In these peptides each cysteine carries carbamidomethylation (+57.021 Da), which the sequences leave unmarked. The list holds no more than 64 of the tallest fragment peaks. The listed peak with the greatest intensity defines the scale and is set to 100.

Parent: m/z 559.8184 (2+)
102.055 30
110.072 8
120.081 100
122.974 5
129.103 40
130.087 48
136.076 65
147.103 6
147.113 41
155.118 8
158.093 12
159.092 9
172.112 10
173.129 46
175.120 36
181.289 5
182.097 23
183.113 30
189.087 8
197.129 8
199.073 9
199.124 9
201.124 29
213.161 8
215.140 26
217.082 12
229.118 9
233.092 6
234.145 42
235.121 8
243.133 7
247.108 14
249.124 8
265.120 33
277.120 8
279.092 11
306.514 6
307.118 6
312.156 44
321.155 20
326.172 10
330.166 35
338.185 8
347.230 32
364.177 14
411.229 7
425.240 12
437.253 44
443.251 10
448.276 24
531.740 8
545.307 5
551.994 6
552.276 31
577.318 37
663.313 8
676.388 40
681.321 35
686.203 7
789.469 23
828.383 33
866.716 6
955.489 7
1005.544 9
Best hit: LSELVETISK
How sure: secure, 99%
Elemental formula: C49H87N11O18
Precursor mass error: -0.7 ppm
Cleavages seen: 9 of 9
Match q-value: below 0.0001
Organism: Neurospora crassa
Precursor neutral mass: 1117.622 Da
Order not fixed by the main ion series: none
Identified fragments: [(102.055, "imm(E)"), (129.103, "y1-H2O"), (130.087, "y1-NH3"), (147.113, "y1"), (173.129, "a2"), (183.113, "b2-H2O"), (201.124, "b2"), (234.145, "y2"), (312.156, "b3-H2O"), (330.166, "b3"), (347.230, "y3"), (425.240, "b4-H2O"), (443.251, "b4"), (448.276, "y4"), (577.318, "y5"), (676.388, "y6"), (789.469, "y7"), (1005.544, "y9")]

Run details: The sample comes from Neurospora crassa. Experimental condition: strain: FGSC 2489; genotype: wild type; medium: Vogel's salts, pre-grown on 2% sucrose; treatment: cellobiose; dose: 0.5%; time: 2 minute. Protein cleavage by trypsin. Measured on Q Exactive.